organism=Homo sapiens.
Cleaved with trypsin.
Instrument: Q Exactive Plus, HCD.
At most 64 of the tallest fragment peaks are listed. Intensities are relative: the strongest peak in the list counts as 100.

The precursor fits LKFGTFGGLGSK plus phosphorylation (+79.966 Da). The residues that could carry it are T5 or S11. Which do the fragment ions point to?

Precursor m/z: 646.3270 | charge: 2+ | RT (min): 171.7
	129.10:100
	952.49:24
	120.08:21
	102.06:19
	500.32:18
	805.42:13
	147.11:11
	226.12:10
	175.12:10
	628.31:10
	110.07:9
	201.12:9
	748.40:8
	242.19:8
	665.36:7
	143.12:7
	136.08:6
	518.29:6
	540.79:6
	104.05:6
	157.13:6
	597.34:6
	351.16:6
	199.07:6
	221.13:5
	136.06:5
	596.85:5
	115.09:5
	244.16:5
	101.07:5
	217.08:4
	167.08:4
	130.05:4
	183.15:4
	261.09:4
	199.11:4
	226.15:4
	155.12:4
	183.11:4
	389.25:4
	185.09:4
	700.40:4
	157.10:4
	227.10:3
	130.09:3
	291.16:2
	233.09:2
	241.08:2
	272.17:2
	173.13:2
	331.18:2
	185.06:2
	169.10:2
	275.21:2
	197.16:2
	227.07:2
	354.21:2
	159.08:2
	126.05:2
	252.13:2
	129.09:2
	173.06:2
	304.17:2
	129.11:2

The site is T5: LKFGT[Phospho]FGGLGSK. Evidence: y(3)+ at 291.16, y(6)+ at 518.29 and y(7)+ at 665.36. Fits T5. Does not fit S11.

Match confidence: secure
Peaks accounted for: y(1)-H2O+ = 129.10; y(10)-H3PO4+ = 952.49; Imm-F = 120.08; y(9)-H3PO4+ = 805.42; y(1)+ = 147.11; y(8)-H3PO4+ = 748.40; b(2)+ = 242.19; y(7)+ = 665.36; y(6)+ = 518.29; y(11)-H3PO4++ = 540.79; p-H3PO4++ = 597.34; b(3)+ = 389.25; y(1)-NH3+ = 130.09; y(3)+ = 291.16